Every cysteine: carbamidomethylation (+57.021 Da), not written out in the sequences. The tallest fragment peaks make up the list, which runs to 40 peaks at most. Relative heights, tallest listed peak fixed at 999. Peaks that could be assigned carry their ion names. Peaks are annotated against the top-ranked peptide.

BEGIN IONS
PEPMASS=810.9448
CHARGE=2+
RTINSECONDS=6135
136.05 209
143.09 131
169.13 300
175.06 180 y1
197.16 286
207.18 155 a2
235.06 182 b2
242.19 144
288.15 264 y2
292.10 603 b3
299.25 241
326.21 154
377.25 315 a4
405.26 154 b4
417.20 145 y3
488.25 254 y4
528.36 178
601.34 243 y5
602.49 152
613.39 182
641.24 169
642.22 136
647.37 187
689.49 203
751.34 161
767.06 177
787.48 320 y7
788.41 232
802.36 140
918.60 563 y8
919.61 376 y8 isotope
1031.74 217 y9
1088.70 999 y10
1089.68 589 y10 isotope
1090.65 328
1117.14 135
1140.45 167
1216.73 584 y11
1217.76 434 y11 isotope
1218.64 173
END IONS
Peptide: YAGLQGLMSVLAEIR (prob. 99%)
Chemical formula: C72H121N19O21S
Calculated monoisotopic mass: 1619.8705 Da
Explained intensity: 61%
Bonds covered: 12 of 14
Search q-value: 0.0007
Source protein: Glycogen debranching enzyme (AGL, P35573)
Protein positions: 933-947
Protein's organism: Homo sapiens

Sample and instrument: The specimen is from Homo sapiens. Sample details: material: skeletal muscle biopsy; clinical group: healthy (no neuromuscular disorder); extract: whole tissue protein lysate, tryptic digest. enzyme=trypsin. Data were collected with HCD fragmentation on Orbitrap Fusion Lumos. Low-resolution MS/MS; allow 0.5 m/z on fragment masses.